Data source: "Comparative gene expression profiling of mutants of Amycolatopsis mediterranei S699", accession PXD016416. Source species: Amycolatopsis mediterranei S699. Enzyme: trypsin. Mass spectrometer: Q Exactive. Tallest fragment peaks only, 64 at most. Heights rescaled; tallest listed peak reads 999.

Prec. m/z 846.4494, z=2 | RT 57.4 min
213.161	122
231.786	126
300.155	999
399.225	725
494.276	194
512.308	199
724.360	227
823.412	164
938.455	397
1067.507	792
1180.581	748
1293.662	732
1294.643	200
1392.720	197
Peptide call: DAIVLLEDVTEGVYR, 0.99
Modified residues: none
Molecular formula: C75H122N18O26
Matched intensity: 92%
Protein match: Muramoyltetrapeptide carboxypeptidase (RAM_23730, A0A9R0UA10)
Position in protein: 198-212
Species: Amycolatopsis mediterranei
Measured neutral mass: 1690.884 Da
Residues whose order the peaks leave open: D1-I3, D8-V9, T10-E11, G12-R15
Identified fragments:
  494.276 y4
  724.360 y6
  938.455 y8
  1067.507 y9
  1180.581 y10
  1293.662 y11
  1392.720 y12
  300.155 b3
  399.225 b4
  512.308 b5
  213.161 int(IV)